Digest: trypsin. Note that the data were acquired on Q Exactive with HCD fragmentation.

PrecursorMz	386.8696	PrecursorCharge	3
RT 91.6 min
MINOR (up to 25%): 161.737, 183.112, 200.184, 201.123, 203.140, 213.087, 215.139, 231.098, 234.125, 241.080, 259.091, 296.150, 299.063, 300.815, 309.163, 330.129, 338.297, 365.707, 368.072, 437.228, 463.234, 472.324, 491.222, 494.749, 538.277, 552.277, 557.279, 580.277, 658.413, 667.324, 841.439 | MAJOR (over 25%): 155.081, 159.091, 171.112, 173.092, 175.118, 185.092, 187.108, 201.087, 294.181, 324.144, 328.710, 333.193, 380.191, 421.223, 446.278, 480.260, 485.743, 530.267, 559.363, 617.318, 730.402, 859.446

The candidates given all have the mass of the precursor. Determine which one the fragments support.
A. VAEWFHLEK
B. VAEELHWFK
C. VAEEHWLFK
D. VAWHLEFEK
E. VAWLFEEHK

It is B, VAEELHWFK.

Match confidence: high
Identified fragments:
159.091 → imm(W)
171.112 → b(2)
294.181 → y(2)
309.163 → y(4)^2+
330.129 → internal AEE
365.707 → y(5)^2+
380.191 → internal ELH
421.223 → y(6)-18^2+
437.228 → internal LHW
463.234 → y(3)-17
480.260 → y(3)
485.743 → y(7)-18^2+
494.749 → y(7)^2+
530.267 → y(8)^2+
617.318 → y(4)
730.402 → y(5)
841.439 → y(6)-18
859.446 → y(6)